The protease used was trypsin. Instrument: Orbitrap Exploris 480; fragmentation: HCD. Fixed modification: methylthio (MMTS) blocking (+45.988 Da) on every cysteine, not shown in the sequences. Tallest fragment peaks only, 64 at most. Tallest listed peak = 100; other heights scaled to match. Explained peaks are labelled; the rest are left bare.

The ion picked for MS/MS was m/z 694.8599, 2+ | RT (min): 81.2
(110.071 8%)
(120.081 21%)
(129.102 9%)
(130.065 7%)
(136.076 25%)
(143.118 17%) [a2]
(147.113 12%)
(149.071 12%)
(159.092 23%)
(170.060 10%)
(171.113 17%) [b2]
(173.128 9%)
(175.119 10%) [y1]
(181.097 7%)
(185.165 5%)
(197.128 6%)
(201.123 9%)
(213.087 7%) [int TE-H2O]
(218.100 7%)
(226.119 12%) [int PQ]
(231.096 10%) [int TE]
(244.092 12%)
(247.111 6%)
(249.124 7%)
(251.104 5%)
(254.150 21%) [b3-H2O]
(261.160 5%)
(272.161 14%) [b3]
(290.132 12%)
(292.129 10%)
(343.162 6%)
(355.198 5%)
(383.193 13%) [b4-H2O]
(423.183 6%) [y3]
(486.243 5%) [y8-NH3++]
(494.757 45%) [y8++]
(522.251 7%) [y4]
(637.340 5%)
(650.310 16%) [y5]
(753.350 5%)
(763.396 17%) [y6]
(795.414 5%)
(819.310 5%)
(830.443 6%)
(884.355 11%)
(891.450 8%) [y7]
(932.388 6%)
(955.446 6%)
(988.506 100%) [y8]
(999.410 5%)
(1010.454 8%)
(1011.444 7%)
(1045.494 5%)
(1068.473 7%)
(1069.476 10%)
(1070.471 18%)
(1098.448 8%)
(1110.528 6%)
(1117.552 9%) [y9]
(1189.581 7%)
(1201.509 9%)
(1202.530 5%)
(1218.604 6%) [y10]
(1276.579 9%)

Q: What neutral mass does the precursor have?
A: Neutral mass = 2 × (m/z − 1.00728) = 1387.705 Da.

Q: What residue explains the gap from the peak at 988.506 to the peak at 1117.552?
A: The difference is 129.046, which corresponds to glutamate (E), residue mass 129.043.

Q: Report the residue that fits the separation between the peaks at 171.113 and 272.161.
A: The interval measures 101.048 and matches threonine (T), residue mass 101.048.

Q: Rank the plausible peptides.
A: GLTEPQIQVVCR (prob. 0.99)